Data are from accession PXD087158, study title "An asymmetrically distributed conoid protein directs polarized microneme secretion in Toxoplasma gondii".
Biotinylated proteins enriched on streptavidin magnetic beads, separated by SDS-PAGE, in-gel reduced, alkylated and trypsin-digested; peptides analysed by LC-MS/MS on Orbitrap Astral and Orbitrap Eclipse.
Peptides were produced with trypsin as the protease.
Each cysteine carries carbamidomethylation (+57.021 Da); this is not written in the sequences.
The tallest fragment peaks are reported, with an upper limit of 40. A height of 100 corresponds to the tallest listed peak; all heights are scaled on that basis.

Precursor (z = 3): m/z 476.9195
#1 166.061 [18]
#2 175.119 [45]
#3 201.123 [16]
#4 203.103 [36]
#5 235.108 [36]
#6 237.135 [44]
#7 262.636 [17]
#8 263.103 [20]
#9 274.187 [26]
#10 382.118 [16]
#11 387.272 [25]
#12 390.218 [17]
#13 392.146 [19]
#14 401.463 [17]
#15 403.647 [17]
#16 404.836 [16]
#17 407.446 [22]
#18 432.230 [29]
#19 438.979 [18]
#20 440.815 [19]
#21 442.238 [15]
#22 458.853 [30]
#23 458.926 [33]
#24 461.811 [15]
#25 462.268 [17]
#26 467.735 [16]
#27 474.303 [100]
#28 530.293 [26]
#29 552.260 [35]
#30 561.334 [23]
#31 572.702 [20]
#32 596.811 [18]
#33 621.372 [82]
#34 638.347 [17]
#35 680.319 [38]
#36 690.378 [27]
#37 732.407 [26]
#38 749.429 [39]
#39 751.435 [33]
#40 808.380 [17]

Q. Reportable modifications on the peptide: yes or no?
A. None to report.

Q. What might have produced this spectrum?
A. VHPSMQQFSLVR, very high, 99%

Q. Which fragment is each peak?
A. 175.119 y1; 274.187 y2; 387.272 y3; 474.303 y4; 621.372 y5; 749.429 y6; 596.811 y10^2; 237.135 b2; 552.260 b5; 680.319 b6; 808.380 b7; 732.407 y6-17; 201.123 internal-SL; 235.108 internal-FS